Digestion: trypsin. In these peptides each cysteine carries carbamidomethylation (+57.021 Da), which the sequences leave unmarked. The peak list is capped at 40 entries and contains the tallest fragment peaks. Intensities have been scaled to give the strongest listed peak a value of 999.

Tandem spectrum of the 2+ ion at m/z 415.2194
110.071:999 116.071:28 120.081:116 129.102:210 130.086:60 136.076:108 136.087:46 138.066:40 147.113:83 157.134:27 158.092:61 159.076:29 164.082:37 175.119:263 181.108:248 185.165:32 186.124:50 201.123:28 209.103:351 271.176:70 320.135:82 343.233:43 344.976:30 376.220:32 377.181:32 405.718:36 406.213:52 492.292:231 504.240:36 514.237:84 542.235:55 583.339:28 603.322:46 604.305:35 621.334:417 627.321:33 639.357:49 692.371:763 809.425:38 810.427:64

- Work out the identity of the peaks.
  175.119 y1 | 492.292 y4 | 621.334 y5 | 692.371 y6 | 209.103 b2 | 542.235 b5 | 158.092 y1-NH3 | 271.176 y2-NH3 | 603.322 y5-H2O | 604.305 y5-NH3 | 320.135 b3-H2O | 181.108 a2 | 514.237 a5 | 406.213 prec-H2O++ | 110.071 Imm-H | 120.081 Imm-F

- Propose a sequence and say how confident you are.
  HAEGFLR - very high, 99%